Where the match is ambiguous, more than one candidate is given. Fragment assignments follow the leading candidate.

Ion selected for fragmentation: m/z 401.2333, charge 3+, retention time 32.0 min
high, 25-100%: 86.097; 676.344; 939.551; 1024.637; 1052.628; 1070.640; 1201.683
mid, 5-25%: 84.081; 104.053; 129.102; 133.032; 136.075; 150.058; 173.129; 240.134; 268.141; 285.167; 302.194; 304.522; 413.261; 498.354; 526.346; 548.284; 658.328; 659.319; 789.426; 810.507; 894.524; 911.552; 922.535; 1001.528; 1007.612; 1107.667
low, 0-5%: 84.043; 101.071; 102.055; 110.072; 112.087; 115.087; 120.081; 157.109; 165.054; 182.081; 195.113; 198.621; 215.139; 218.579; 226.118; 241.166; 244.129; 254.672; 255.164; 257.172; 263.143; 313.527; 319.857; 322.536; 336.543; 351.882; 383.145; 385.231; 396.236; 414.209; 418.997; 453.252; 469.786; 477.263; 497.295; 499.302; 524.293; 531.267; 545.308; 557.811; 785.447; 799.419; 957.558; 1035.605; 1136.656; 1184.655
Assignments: [(150.058, "y1"), (263.143, "y2"), (548.284, "y4"), (676.344, "y5"), (789.426, "y6"), (285.167, "b2"), (413.261, "b3"), (526.346, "b4"), (810.507, "b6"), (939.551, "b7"), (1052.628, "b8"), (658.328, "y5-H2O"), (659.319, "y5-NH3"), (268.141, "b2-NH3"), (396.236, "b3-NH3"), (198.621, "b3-NH3++"), (254.672, "b4-H2O++"), (255.164, "b4-NH3++"), (1035.605, "b8-NH3"), (257.172, "a2"), (498.354, "a4"), (911.552, "a7"), (1024.637, "a8"), (1201.683, "prec"), (414.209, "int QRE"), (84.043, "E-H2O immonium"), (84.081, "K-NH3 immonium"), (86.097, "L/I immonium"), (101.071, "Q immonium"), (102.055, "E immonium"), (104.053, "M immonium"), (112.087, "R-NH3 immonium")]
Candidate peptides:
1) RQKIQRELM | secure, 99%
Modifications: none | Formula: C50H92N18O14S | Monoisotopic mass: 1200.6761 Da | Mass error: +1.6 ppm | Matched intensity: 69% | Backbone bonds with an ion: 7 of 8 | Measured neutral mass: 1200.678 Da

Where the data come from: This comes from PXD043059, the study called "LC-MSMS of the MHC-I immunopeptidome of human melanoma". The sample is from Homo sapiens. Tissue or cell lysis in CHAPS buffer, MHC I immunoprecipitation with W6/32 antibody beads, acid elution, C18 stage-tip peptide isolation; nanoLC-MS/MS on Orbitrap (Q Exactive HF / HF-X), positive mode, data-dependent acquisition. Protease digestion: not performed.